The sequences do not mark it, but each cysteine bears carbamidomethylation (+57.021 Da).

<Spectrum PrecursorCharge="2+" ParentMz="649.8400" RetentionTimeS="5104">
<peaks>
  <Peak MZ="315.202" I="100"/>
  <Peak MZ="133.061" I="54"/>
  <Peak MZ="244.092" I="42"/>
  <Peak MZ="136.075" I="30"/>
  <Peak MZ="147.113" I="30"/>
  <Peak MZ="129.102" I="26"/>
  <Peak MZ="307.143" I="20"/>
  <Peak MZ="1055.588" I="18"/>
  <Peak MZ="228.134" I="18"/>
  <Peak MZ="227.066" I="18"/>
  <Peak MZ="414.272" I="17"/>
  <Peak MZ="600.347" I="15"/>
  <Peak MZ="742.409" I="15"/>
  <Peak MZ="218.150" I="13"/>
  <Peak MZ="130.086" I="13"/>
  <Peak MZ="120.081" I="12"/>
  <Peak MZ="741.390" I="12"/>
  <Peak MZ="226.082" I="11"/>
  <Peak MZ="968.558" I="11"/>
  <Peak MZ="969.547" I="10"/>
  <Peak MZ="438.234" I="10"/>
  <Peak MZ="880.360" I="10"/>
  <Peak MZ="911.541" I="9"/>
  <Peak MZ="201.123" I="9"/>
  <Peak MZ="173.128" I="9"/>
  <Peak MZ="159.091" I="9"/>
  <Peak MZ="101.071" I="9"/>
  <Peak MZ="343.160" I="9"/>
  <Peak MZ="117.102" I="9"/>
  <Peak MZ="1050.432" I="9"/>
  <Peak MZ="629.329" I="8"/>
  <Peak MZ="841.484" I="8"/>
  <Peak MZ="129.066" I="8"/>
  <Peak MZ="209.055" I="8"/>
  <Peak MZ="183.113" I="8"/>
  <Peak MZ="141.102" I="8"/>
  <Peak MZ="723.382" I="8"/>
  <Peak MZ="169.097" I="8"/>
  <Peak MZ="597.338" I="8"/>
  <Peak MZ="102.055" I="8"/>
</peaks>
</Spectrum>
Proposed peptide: DQSGPTIWVPAK
Confidence in the match: 0.99
Modifications: none; Calculated monoisotopic mass: 1297.6667 Da; Precursor error: -0.9 ppm; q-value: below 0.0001; Protein: DLG1 (MEDL_20733, A0A8S3RHZ5); Organism: Mytilus edulis; Neutral mass: 1297.665 Da
Peak assignments: 315.202 y3, 244.092 b2, 147.113 y1, 129.102 y1-H2O, 1055.588 y10, 227.066 b2-NH3, 414.272 y4, 600.347 y5, 218.150 y2, 130.086 y1-NH3, 226.082 b2-H2O, 968.558 y9, 911.541 y8, 201.123 y2-NH3, 159.091 imm W, 101.071 imm Q, 343.160 internal-SGPT, 141.102 internal-PA-CO, 169.097 internal-PA, 597.338 internal-PTIWV

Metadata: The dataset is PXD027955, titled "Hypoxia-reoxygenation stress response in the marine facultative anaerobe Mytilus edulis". Organism of origin: Mytilus edulis. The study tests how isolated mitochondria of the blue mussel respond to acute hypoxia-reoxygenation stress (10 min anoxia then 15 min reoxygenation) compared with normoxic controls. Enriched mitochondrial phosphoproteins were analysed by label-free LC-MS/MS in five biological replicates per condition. Sample details: material: digestive gland mitochondria; extract: phosphoprotein enrichment; treatment: hypoxia-reoxygenation (10 min anoxia, 15 min reoxygenation). Cleaved with trypsin. Spectrometer: Q Exactive.